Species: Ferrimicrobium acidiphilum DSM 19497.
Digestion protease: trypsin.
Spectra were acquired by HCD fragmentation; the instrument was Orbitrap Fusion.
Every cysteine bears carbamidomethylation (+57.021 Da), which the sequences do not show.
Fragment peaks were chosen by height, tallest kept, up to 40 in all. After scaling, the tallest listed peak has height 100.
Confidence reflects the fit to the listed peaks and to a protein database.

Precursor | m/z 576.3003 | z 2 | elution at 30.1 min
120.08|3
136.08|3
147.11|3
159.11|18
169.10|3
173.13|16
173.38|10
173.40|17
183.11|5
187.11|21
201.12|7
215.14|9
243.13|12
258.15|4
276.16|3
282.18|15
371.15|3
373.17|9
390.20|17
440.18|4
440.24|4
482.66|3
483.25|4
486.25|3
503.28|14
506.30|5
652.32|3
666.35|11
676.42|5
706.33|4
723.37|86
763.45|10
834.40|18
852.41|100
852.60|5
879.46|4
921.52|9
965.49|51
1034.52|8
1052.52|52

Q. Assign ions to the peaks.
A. 136.08 (imm Y) | 147.11 (y_1) | 159.11 (a_2) | 169.10 (b_2-H2O) | 173.13 (internal-SI-CO) | 183.11 (internal-SI-H2O) | 187.11 (b_2) | 201.12 (internal-SI) | 215.14 (internal-IE-CO) | 243.13 (internal-IE) | 258.15 (y_2-H2O) | 276.16 (y_2) | 282.18 (b_3-H2O) | 373.17 (y_3-NH3) | 390.20 (y_3) | 483.25 (y_8^2) | 486.25 (b_5) | 503.28 (y_4) | 666.35 (y_5) | 723.37 (y_6) | 834.40 (y_7-H2O) | 852.41 (y_7) | 965.49 (y_8) | 1034.52 (y_9-H2O) | 1052.52 (y_9)

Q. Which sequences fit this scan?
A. VSIEGYLNEK (99%)